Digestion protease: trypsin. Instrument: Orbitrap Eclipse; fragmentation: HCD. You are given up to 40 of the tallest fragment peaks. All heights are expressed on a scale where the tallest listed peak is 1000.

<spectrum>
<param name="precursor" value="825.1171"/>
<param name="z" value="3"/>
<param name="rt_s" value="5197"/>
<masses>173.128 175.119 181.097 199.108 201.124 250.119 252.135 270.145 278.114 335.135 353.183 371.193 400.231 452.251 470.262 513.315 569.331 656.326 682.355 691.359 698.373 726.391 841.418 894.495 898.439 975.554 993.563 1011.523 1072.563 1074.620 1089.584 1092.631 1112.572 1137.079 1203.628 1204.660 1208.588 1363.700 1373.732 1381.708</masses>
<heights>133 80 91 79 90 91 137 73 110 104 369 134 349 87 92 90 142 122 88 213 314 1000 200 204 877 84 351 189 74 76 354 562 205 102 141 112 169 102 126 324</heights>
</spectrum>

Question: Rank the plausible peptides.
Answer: SPATLVEPVVVPTATLGDPTQPQR (0.99)

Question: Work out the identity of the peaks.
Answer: y1 (175.119), y3 (400.231), y6 (726.391), y7 (841.418), y8 (898.439), y9 (1011.523), y10 (1112.572), y13 (1381.708), y13(2+) (691.359), b5 (470.262), b6 (569.331), b7 (698.373), b9 (894.495), b10 (993.563), b11 (1092.631), y13-H2O (1363.700), y13-H2O(2+) (682.355), b5-H2O (452.251), b10-H2O (975.554), b11-H2O (1074.620), int. PT-H2O (181.097), int. PT (199.108), int. PAT-H2O (252.135), int. PAT (270.145), int. PTAT (371.193)
Probable second peptide in the scan: NYGLNPEEDIVFIK (2+, m/z 825.93): b2 (278.114), b3 (335.135), y9 (1089.584), y10 (1203.628), y12 (1373.732)